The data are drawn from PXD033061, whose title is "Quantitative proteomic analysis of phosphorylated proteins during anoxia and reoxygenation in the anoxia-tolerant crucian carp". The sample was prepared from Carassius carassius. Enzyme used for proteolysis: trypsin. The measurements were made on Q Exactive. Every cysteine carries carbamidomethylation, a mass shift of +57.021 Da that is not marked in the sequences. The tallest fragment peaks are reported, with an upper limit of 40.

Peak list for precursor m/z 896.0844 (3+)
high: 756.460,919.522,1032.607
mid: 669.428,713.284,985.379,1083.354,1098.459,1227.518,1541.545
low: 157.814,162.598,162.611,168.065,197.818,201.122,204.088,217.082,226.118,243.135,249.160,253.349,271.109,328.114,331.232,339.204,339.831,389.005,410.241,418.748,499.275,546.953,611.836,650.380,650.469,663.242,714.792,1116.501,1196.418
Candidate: LENEGS[Phospho]DEELETDILYSPQIALK (0.90)
Mods: phosphorylation on S6
Mass error: +0.1 ppm
Measured neutral mass: 2685.231 Da
Residues whose order the peaks leave open: L1-E2, N3-E9, E11-D13, P18-I20, A21-K23
Annotated peaks: y8 (919.522); y9 (1032.607); y7 (756.460); y6 (669.428); b13 (1541.545); b9 (1083.354); b9-98 (985.379); b10-98 (1098.459); b10 (1196.418); int. PQ (226.118); int. PQIA (410.241); int. PQI (339.204); b2 (243.135); y3 (331.232); int. TD (217.082)